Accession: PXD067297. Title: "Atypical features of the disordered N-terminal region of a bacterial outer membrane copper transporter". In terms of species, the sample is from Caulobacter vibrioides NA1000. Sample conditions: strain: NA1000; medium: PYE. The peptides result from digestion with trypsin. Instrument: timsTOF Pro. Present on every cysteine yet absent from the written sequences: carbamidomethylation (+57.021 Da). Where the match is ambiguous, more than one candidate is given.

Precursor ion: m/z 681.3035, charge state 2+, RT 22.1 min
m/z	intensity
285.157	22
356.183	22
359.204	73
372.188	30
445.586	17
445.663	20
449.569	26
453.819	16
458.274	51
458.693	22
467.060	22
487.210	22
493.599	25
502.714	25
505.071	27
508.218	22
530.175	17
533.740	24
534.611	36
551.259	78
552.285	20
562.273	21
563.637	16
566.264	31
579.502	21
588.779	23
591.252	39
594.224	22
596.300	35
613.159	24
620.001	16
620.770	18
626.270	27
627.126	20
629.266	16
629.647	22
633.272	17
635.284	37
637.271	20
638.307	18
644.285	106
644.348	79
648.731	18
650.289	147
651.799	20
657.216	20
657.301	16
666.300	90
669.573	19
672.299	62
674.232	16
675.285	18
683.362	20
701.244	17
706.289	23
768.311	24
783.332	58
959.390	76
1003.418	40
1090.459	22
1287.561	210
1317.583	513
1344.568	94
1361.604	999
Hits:
#1 ADKTYDWVSPR plus an aluminium ion in place of three protons (+23.958 Da), site not determined 0.40
Matched peaks:
m/z 359.204: y3
m/z 458.274: y4
m/z 637.271: y10-NH3++
m/z 644.348: y5
m/z 672.299: parent-H2O++
m/z 701.244: b6-NH3
m/z 783.332: y6
m/z 1003.418: b8
m/z 1090.459: b9
m/z 1361.604: parent